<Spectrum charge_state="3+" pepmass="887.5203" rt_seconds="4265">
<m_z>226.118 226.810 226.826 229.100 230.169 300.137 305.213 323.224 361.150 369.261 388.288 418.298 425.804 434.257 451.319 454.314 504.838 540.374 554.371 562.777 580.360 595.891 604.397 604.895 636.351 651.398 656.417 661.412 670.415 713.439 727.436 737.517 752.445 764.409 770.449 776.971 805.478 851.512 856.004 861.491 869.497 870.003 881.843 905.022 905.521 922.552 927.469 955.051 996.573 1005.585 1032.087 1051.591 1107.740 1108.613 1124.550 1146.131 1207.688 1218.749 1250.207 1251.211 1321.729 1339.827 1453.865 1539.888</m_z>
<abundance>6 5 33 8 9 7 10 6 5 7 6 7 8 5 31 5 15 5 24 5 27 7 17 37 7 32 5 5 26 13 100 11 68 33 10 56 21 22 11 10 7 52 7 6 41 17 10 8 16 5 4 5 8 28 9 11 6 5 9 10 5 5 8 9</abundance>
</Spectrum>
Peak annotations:
451.32,y1 +K[TMTpro]
580.36,y2 +E
651.40,y3 +A
752.45,y4 +T
851.51,y5 +V
922.55,y6 +A
1051.59,y7 +E
1108.61,y8 +G
1207.69,y9 +V
1321.73,y10 +N
737.52,b1 +[TMTpro]-K[TMTpro]
369.26,b1²⁺
425.80,b2²⁺ +I
454.31,b3²⁺ +G
504.84,b4²⁺ +T
1107.74,b5 +V
554.37,b5²⁺
604.90,b6²⁺ +T
1339.83,b7 +M
670.42,b7²⁺
1453.87,b8 +N
727.44,b8²⁺
776.97,b9²⁺ +V
805.48,b10²⁺ +G
870.00,b11²⁺ +E
905.52,b12²⁺ +A
955.05,b13²⁺ +V
1005.59,b14²⁺ +T
595.89,b6-H2O²⁺
661.41,b7-H2O²⁺
861.49,b11-NH3²⁺
996.57,b14-H2O²⁺
1032.09,b15-H2O²⁺
881.84,precursor-NH3³⁺
305.21,cleaved tag
Possible identities:
1. [TMTpro]-K[TMTpro]IGTVTMNVGEAVTAEK[TMTpro] (0.99)
Mods: a TMTpro tag on the N-terminus, a TMTpro tag on K1 and a TMTpro tag on K17; Precursor mass error: -0.4 ppm; Protein: Large ribosomal subunit protein uL1 (rplA, Q6MJ04); Organism: Bdellovibrio bacteriovorus; Observed mass: 2659.539 Da; Peptide ends: one end was not made by the enzyme

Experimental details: The sample was digested using trypsin. For these measurements the instrument was Orbitrap Fusion Lumos.